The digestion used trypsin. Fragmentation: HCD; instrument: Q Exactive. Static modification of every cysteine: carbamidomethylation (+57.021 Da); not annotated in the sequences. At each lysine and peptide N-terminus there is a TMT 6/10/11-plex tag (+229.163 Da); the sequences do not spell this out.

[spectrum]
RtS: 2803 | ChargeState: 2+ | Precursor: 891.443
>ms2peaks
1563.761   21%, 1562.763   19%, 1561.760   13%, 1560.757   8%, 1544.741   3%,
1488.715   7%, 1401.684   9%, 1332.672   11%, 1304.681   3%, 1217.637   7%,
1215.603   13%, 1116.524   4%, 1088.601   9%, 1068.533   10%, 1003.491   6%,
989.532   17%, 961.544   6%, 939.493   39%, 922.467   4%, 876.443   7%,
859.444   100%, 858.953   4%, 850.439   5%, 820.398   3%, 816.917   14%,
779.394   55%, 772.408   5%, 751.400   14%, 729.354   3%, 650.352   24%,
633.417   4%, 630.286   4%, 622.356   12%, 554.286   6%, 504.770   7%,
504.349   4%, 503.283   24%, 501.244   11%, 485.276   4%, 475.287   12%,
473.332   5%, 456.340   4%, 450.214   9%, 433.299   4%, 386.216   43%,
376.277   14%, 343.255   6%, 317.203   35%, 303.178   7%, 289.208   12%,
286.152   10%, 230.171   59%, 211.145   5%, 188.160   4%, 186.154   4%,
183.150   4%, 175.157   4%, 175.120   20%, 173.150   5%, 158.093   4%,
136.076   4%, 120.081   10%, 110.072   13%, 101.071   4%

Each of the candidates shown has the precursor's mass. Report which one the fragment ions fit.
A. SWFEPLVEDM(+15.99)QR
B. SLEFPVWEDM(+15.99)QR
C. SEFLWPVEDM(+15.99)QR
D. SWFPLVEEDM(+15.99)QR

Option A, SWFEPLVEDM(+15.99)QR. Count the b and y ions that match: 13 for A, 7 for B, 8 for C and 9 for D.

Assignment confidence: very strong
Matched peaks: imm(Q) at 101.07, imm(F) at 120.08, y1-NH3 at 158.09, y1 at 175.12, cleaved tag at 230.17, y2-NH3 at 286.15, a1 at 289.21, y2 at 303.18, b1 at 317.20, y3-CH4SO at 386.22, y3 at 450.21, a2 at 475.29, b2-H2O at 485.28, y4-CH4SO at 501.24, b2 at 503.28, internal PLVED at 554.29, a3 at 622.36, y5-CH4SO at 630.29, b3 at 650.35, y6-CH4SO at 729.35, a4 at 751.40, b4 at 779.39, precursor-CH4SO(2+) at 859.44, b5 at 876.44, y8-CH4SO at 939.49, b6 at 989.53, y8 at 1003.49, y9-CH4SO at 1068.53, b7 at 1088.60, y10-CH4SO at 1215.60, b8 at 1217.64, a9 at 1304.68, b9 at 1332.67, y11-CH4SO at 1401.68